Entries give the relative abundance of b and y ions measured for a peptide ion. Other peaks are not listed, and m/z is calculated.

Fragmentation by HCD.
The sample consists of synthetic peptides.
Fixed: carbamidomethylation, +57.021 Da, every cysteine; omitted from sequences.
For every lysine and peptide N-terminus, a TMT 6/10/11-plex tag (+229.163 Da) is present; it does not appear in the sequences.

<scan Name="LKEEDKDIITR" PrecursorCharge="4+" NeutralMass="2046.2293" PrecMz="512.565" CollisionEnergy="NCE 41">
<mz_values>175.119 276.167 343.254 350.760 389.251 415.281 477.632 479.802 487.813 502.335 515.975 537.316 545.327 553.669 569.001 591.364 609.848 617.362 625.047 674.370 773.458 830.000 1073.624 1347.732</mz_values>
<intensity_values>539 80 80 70 70 90 50 60 210 480 999 240 50 180 50 70 50 70 140 50 50 10 10 10</intensity_values>
<ion>"y1" "y2" "b1" "b2^2" "y3" "b3^2" "b6^3" "b4^2" "y6^2" "y4" "b7^3" "b5^2" "y7^2" "b8^3" "y10^3" "b9^3" "y8^2" "y5" "b10^3" "y9^2" "b7^2" "b8^2" "b5" "y9"</ion>
</scan>

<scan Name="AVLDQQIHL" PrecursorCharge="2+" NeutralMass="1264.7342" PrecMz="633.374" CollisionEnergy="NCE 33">
<mz_values>269.161 301.207 382.245 400.276 510.303 513.360 567.827 628.387 638.362 753.389 756.445 866.473 884.504 997.588</mz_values>
<intensity_values>999 100 90 150 10 190 280 430 40 10 210 20 669 470</intensity_values>
<ion>"y2" "b1" "y3" "b2" "y4" "b3" "b8^2" "b4" "y5" "y6" "b5" "y7" "b6" "b7"</ion>
</scan>

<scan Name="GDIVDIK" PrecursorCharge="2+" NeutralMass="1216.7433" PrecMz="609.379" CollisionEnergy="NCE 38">
<mz_values>287.192 376.276 402.219 489.360 515.303 604.387 614.371 703.455 729.398 816.539 842.482 931.566</mz_values>
<intensity_values>70 410 729 939 260 230 220 170 999 170 130 30</intensity_values>
<ion>"b1" "y1" "b2" "y2" "b3" "y3" "b4" "y4" "b5" "y5" "b6" "y6"</ion>
</scan>

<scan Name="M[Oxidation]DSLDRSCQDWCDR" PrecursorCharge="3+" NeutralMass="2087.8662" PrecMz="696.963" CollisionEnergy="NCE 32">
<mz_values>175.119 450.177 492.233 636.256 641.756 727.316 751.283 799.328 807.376 856.841 879.341 900.371 957.885 1039.372 1126.404</mz_values>
<intensity_values>866 67 133 999 533 666 133 666 133 200 133 67 400 67 133</intensity_values>
<ion>"y1" "y3" "b2" "y4" "y9^2" "b10^2" "y5" "y12^2" "b5" "y13^2" "y6" "b12^2" "b13^2" "y7" "y8"</ion>
</scan>

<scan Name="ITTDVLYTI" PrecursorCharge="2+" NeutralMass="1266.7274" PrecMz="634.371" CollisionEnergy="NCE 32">
<mz_values>132.102 233.150 343.254 396.213 444.302 660.377 759.445 872.529 1035.592</mz_values>
<intensity_values>90 500 40 30 40 480 879 999 200</intensity_values>
<ion>"y1" "y2" "b1" "y3" "b2" "b4" "b5" "b6" "b7"</ion>
</scan>

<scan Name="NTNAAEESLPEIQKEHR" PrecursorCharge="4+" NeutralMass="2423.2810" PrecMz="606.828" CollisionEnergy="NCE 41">
<mz_values>175.119 312.178 344.213 399.743 422.577 441.220 445.261 463.772 520.314 559.304 584.835 630.341 633.362 689.904 701.378 733.420 797.941 830.421 862.462 926.537 959.463 1039.621 1046.495 1168.664 1265.716</mz_values>
<intensity_values>220 230 120 20 40 20 140 50 190 500 100 579 999 70 330 100 50 150 40 40 40 20 40 10 50</intensity_values>
<ion>"y1" "y2" "b1" "y4^2" "y8^3" "y3" "b2" "y5^2" "y6^2" "b3" "y7^2" "b4" "y8^2" "y9^2" "b5" "y10^2" "y11^2" "b6" "y12^2" "y5" "b7" "y6" "b8" "y7" "y8"</ion>
</scan>